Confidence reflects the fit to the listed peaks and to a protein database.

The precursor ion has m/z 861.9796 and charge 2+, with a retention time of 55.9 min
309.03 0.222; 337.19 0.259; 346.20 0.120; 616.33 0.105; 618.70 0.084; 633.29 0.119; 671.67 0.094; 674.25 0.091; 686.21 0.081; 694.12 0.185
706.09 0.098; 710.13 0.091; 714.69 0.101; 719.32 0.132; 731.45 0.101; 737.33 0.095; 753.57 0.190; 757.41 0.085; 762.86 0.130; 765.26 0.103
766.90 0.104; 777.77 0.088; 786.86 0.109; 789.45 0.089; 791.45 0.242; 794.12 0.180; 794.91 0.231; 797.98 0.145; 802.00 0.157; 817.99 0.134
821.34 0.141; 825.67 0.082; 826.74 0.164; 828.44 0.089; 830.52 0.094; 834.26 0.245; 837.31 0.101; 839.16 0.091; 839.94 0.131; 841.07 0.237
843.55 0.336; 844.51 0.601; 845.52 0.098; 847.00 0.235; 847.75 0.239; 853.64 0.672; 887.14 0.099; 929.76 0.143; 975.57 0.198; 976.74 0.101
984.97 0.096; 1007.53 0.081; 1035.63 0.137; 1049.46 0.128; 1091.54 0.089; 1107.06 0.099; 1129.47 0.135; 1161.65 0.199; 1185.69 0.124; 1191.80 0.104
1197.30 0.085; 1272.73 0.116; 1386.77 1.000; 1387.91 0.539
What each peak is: y6 791.45 | y8 +IA 975.57 | y10 +AD 1161.65 | y12 +PQ 1386.77 | y12(2+) 694.12 | b4 337.19 | b7 +PQA 633.29 | y7-H2O 844.51 | b7-NH3 616.33 | b13 or y11-NH3 1272.73 | y8+i 976.74 | y12+i 1387.91
Best hit: AAGHPQADIAQIVLYR
Match confidence: confident
Lower-ranked matches: none in contention
Mods: none
Share of listed intensity explained: 33%
Precursor neutral mass: 1721.945 Da
Stretches of unproven order: A1-H4, P5-Q6, I9-A10, Q11-R16

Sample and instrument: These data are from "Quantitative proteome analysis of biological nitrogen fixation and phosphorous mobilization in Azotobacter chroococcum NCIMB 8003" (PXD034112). Experimental condition: organism: Azotobacter chroococcum; strain: NCIMB 8003; material: cells. Proteins were digested with trypsin. Run on Orbitrap Fusion, fragmented with CID. Fragment m/z values are accurate only to about 0.5.